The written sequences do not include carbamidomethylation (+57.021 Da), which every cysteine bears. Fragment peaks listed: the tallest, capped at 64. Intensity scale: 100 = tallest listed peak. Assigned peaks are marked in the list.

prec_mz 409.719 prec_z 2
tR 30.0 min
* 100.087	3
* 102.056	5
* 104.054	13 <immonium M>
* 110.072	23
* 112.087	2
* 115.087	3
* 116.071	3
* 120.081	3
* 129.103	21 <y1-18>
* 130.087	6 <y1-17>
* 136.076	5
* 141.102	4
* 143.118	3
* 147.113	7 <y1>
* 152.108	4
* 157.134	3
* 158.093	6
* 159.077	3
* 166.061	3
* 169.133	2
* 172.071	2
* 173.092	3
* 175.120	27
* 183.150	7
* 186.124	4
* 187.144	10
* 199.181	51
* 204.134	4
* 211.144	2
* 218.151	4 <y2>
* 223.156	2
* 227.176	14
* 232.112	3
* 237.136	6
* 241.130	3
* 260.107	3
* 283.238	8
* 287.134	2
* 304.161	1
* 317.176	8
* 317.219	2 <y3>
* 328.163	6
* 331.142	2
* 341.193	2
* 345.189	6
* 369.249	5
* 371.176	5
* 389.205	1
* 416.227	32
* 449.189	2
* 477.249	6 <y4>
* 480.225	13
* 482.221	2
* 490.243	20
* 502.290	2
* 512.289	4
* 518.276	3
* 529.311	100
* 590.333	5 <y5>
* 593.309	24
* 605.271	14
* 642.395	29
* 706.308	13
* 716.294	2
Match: MPICVAK (prob. 90%)
Mods: only the fixed ones; Monoisotopic mass: 817.4190 Da; Intensity explained: 11%; Bonds covered: 5 of 6; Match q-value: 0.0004; Stretches of unproven order: M1-P2

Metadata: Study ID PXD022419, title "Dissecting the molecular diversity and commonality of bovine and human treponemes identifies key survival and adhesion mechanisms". Sample details: material: cell pellet. Proteins were digested with trypsin. MS instrument: Q Exactive.